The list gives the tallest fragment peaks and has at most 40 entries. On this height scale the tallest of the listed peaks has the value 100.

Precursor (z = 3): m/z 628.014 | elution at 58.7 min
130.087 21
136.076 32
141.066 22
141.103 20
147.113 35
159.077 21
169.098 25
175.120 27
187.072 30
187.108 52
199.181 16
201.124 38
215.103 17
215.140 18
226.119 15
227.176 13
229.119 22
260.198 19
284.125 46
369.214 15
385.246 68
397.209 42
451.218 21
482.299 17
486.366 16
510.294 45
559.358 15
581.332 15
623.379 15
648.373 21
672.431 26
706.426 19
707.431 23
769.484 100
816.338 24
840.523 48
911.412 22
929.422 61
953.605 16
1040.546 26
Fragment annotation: -
Proposed sequence: unidentified

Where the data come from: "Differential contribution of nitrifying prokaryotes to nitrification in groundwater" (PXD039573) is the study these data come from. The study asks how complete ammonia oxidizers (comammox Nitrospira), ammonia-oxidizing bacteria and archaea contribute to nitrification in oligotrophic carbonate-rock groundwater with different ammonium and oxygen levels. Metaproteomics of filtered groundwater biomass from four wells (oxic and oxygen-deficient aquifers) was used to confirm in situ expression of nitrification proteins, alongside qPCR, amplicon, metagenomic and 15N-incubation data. Cleaved with trypsin. The fragmentation method was HCD, and the measurements were made on Q Exactive HF.